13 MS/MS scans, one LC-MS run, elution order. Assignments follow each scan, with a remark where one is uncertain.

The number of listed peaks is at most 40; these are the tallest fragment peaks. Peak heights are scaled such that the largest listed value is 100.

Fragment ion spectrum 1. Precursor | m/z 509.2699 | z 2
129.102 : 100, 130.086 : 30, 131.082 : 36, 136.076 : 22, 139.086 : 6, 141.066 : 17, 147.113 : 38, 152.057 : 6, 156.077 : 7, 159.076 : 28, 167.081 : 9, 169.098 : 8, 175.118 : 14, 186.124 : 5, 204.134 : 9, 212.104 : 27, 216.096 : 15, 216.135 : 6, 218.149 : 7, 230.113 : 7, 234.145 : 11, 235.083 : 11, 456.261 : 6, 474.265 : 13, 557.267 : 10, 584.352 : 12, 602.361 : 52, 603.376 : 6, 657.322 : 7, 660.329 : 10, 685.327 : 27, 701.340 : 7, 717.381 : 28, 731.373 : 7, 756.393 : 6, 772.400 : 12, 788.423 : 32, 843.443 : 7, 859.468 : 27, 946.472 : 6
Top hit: SAAADERVAK
Conf.: 0.99
Modified residues: none | Calculated mass: 1016.5251 Da | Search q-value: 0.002
Assigned peaks:
129.102 → y1-H2O
130.086 → y1-NH3
131.082 → a2
141.066 → b2-H2O
147.113 → y1
159.076 → b2
212.104 → b3-H2O
218.149 → y2
230.113 → b3
584.352 → y5-H2O
602.361 → y5
717.381 → y6
788.423 → y7
859.468 → y8

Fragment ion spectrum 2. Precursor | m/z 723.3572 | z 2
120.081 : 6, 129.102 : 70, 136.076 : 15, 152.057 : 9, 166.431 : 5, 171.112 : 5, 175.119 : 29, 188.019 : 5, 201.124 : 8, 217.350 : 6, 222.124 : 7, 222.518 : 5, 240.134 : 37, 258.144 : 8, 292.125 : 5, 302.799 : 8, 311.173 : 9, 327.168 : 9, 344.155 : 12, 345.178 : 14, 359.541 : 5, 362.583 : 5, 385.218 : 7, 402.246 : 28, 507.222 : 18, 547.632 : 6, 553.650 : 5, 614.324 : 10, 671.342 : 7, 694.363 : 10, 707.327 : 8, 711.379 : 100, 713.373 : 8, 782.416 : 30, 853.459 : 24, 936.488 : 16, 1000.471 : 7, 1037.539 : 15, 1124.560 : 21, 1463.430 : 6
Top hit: EKSTM[Oxidation]AAPPDNLR
Conf.: 0.99
Modified residues: oxidation on M5 | Calculated mass: 1444.6980 Da | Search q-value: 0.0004
Assigned peaks:
175.119 → y1
240.134 → b2-H2O
258.144 → b2
327.168 → b3-H2O
345.178 → b3
385.218 → y3-NH3
402.246 → y3
614.324 → y5
694.363 → y6-NH3
711.379 → y6
782.416 → y7
853.459 → y8
936.488 → y9-CH4SO
1037.539 → y10-CH4SO

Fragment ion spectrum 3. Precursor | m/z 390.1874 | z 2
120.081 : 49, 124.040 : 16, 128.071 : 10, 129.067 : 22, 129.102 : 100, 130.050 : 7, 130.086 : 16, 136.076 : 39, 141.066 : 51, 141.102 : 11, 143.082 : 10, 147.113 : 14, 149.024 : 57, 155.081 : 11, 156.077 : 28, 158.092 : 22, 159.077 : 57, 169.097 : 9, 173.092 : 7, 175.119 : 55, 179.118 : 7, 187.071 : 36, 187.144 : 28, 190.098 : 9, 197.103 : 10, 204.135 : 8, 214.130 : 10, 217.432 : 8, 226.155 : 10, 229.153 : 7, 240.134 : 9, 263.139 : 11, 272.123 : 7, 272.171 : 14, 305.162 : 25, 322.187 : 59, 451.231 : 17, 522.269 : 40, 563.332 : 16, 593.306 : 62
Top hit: GEAAEFR
Conf.: 0.99
Modified residues: none | Calculated mass: 778.3610 Da | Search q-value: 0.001
Assigned peaks:
120.081 → F immonium
143.082 → internal-AA
158.092 → y1-NH3
159.077 → a2
175.119 → y1
187.071 → b2
272.123 → internal-EAA
305.162 → y2-NH3
322.187 → y2
451.231 → y3
522.269 → y4
593.306 → y5

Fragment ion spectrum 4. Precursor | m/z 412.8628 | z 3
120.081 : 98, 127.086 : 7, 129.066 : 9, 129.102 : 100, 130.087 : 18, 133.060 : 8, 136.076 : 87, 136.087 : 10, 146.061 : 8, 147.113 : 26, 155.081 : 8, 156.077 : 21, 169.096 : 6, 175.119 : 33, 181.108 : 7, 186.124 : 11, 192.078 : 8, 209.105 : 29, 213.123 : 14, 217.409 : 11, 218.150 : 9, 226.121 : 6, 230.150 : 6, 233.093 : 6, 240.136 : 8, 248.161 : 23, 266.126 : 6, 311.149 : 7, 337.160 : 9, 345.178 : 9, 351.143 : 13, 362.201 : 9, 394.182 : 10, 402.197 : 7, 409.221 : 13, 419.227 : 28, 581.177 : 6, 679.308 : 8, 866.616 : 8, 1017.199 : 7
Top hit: AHQGFNYGNTK
Conf.: 0.99
Modified residues: none | Calculated mass: 1235.5683 Da | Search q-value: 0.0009
Assigned peaks:
120.081 → F immonium
129.102 → y1-H2O
130.087 → y1-NH3
136.076 → Y immonium
147.113 → y1
181.108 → a2
209.105 → b2
230.150 → y2-H2O
248.161 → y2
266.126 → internal-HQ
337.160 → b3
345.178 → y3-NH3
362.201 → y3
394.182 → b4
402.197 → y4-NH3
419.227 → y4
679.308 → y6-NH3

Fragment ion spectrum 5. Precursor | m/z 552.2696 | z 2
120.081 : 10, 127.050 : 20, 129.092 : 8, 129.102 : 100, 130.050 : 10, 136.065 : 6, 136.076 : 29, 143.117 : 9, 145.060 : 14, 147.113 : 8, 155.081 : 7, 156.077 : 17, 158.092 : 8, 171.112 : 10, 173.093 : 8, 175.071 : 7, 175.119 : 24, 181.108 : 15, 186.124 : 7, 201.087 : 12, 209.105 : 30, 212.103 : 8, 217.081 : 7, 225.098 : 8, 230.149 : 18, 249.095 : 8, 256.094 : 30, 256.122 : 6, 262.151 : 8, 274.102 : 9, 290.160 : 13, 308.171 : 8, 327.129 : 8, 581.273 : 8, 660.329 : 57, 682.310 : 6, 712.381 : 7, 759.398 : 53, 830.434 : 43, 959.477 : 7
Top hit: GSEAVD[Dehydrated]STLSR
Conf.: 0.70
Lower-ranked matches: GSEAVDST[Dehydrated]LSR (0.15)
Positional isomers that this scan does not fully resolve.
Assigned peaks, assuming the first:
127.050 → b2-H2O
143.117 → internal-AV-CO
145.060 → b2
158.092 → y1-NH3
171.112 → internal-AV
173.093 → internal-EA-CO
175.119 → y1
201.087 → internal-EA
217.081 → internal-SE
256.094 → b3-H2O
262.151 → y2
274.102 → b3
327.129 → b4-H2O
660.329 → y6
759.398 → y7
830.434 → y8
959.477 → y9

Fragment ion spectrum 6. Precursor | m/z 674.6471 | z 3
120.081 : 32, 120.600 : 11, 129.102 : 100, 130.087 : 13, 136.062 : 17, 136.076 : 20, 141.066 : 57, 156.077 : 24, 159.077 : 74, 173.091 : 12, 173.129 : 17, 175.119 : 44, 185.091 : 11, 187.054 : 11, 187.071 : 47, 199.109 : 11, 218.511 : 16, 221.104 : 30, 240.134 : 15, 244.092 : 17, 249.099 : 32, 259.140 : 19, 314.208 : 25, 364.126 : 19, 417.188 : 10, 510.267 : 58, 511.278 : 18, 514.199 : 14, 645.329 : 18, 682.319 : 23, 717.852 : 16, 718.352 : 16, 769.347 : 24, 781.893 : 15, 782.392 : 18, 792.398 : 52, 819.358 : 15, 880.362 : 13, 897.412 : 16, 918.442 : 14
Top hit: GEGDTGAPRAGGVQSGDSFTR
Conf.: 0.90
Modified residues: none | Calculated mass: 2020.9199 Da | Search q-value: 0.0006
Assigned peaks:
120.081 → F immonium
159.077 → a2
175.119 → y1
187.071 → b2
244.092 → b3
259.140 → y2-NH3
510.267 → y4
682.319 → y6
717.852 → y14 2+
718.352 → y14 2+ isotope
769.347 → y7
781.893 → y16 2+
782.392 → y16 2+ isotope
897.412 → y8
918.442 → y19 2+

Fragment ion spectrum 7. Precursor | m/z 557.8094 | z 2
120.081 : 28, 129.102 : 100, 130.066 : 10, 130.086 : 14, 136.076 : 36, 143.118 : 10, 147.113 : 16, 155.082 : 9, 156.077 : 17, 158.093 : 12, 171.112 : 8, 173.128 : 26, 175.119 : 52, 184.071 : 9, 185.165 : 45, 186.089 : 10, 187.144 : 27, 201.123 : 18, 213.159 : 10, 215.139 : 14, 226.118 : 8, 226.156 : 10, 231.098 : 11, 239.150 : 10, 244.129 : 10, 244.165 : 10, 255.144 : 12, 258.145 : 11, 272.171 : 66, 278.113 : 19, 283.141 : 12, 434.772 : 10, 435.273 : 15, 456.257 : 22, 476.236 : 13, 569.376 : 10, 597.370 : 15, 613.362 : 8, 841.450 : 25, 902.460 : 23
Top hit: IVGALNAAEEK
Conf.: 0.70
Assigned peaks:
129.102 → y1-H2O
130.086 → y1-NH3
147.113 → y1
185.165 → a2
213.159 → b2
258.145 → y2-H2O
476.236 → y4
902.460 → y9

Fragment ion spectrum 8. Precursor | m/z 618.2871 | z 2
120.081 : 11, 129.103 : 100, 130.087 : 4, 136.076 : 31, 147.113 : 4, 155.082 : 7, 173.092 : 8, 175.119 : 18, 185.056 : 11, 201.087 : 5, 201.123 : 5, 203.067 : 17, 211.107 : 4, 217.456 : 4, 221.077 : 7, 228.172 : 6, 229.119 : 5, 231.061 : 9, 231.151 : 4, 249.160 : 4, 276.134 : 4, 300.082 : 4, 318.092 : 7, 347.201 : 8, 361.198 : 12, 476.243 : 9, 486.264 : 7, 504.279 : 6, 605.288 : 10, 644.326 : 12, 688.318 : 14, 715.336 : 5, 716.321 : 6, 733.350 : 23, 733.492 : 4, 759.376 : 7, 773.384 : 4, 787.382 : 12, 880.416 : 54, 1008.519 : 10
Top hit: KLEDSDVIDDS
Conf.: 0.85
Modified residues: none | Calculated mass: 1234.5565 Da | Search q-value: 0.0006
Assigned peaks:
203.067 → y2-H2O
221.077 → y2
318.092 → y3-H2O
486.264 → b4
688.318 → b6
787.382 → b7

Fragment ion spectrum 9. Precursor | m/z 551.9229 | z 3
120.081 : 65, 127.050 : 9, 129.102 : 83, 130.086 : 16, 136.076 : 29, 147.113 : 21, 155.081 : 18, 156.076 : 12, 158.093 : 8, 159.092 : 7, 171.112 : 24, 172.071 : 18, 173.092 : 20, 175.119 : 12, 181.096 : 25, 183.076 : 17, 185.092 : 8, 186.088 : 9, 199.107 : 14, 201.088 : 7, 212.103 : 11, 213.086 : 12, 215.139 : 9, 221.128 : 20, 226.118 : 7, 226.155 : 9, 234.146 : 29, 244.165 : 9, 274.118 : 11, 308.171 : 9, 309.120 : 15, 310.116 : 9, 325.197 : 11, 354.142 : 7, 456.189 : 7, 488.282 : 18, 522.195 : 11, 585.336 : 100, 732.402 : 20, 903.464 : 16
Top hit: PTFPDGHDYKFDSK
Conf.: 0.60
Assigned peaks:
120.081 → F immonium
129.102 → y1-H2O
130.086 → y1-NH3
136.076 → Y immonium
147.113 → y1
171.112 → a2
181.096 → b2-H2O
199.107 → b2
234.146 → y2
310.116 → internal-DGH
522.195 → internal-PDGHD

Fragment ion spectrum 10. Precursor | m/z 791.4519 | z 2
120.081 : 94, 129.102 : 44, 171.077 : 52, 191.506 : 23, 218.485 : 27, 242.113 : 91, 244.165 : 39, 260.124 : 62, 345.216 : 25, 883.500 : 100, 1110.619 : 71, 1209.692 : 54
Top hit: TSAIVGGLPAAGREVIA
Conf.: 0.90
Modified residues: none | Calculated mass: 1580.8886 Da | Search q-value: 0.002
Assigned peaks:
171.077 → b2-H2O
242.113 → b3-H2O
260.124 → b3
883.500 → y9
1110.619 → y12
1209.692 → y13

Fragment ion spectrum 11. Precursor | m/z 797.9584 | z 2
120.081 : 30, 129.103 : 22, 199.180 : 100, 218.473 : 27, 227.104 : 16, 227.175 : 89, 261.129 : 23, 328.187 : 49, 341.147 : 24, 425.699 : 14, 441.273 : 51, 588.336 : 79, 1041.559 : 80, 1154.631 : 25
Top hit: ILVDIPENLPSASVK
Conf.: 0.90
Modified residues: none | Calculated mass: 1593.8978 Da | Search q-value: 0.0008
Assigned peaks:
129.103 → y1-H2O
199.180 → a2
227.104 → internal-PE
227.175 → b2
328.187 → internal-LVD
341.147 → internal-PEN
441.273 → b4
588.336 → y6
1041.559 → y10
1154.631 → y11

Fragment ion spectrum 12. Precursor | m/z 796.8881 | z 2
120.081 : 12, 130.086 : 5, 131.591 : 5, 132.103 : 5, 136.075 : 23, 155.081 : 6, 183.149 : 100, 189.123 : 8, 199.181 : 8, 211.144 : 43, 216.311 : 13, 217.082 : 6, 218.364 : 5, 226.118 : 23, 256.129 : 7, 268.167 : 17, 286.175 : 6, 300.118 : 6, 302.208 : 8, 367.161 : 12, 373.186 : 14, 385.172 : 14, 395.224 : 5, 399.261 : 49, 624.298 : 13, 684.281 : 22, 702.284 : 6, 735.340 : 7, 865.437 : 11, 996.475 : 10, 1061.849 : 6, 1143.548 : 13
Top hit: TDYPGTESETIPIGL
Conf.: 0.45
Lower-ranked matches: TDYPGTESETIPLGL (0.45)
Mass alone cannot separate the I and L versions.
Assigned peaks, assuming the first:
132.103 → y1
136.075 → Y immonium
189.123 → y2
217.082 → b2
256.129 → internal-PGT
268.167 → internal-PIG
302.208 → y3
385.172 → internal-PGTE
399.261 → y4

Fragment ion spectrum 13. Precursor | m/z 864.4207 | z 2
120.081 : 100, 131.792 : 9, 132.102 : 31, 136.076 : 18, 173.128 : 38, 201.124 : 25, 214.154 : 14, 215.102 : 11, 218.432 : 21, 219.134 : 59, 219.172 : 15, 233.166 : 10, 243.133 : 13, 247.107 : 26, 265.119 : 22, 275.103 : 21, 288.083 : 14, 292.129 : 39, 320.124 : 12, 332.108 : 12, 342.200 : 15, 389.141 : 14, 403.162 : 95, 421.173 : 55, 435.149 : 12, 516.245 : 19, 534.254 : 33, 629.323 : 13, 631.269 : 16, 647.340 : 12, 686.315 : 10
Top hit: EYQLLDVTDDGFLSL
Conf.: 0.90
Modified residues: none | Calculated mass: 1726.8301 Da | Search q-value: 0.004
Assigned peaks:
120.081 → F immonium
132.102 → y1
136.076 → Y immonium
201.124 → y2-H2O
215.102 → internal-DV
219.134 → y2
265.119 → a2
275.103 → b2-H2O
288.083 → internal-DDG
292.129 → internal-YQ
320.124 → internal-DGF
332.108 → internal-TDD
342.200 → internal-LLD
403.162 → b3-H2O
421.173 → b3
435.149 → internal-DDGF
516.245 → b4-H2O
534.254 → b4
629.323 → b5-H2O
647.340 → b5

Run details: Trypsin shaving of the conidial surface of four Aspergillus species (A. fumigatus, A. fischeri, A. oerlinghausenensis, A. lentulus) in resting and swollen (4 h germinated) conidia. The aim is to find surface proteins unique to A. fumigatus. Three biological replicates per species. Recorded for this sample: material: conidial surface peptides (trypsin shaving); medium: potato dextrose agar. Digest: trypsin. These spectra were measured on Q Exactive HF.